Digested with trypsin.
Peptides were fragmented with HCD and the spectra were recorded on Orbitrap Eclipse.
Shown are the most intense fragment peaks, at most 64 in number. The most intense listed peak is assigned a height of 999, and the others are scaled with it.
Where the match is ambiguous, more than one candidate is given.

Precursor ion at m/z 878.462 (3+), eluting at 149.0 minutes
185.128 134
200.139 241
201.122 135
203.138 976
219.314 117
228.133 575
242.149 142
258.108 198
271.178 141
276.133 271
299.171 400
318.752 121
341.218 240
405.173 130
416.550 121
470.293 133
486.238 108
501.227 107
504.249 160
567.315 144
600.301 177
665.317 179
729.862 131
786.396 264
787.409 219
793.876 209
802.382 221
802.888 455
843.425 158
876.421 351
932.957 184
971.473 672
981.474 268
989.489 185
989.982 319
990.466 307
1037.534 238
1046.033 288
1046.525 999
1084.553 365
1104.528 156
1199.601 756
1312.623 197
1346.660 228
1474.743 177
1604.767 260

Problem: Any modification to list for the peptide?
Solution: Nope.

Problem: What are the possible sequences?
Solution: KLDLNSDGQLDFQEFLNLIGGLAL
Match confidence: secure
Alternatives: none close

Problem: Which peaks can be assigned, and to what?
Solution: y2 = 203.138; b4 = 470.293; b7 = 786.396; b8 = 843.425; b9 = 971.473; b9++ = 486.238; b10 = 1084.553; b11 = 1199.601; b11++ = 600.301; b12 = 1346.660; b13 = 1474.743; b14++ = 802.382; b17++ = 989.489; b18++ = 1046.033; y2-H2O = 185.128; b5-NH3 = 567.315; b12-NH3++ = 665.317; b14-NH3++ = 793.876; int LN-CO = 200.139; int LN = 228.133; int QL = 242.149; int QE = 258.108; int FQ = 276.133; int GQL = 299.171; int LNL = 341.218; b17++ iso1 = 989.982

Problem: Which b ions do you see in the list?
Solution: b4, b7, b8, b9, b10, b11, b12, b13, b14, b17 and b18.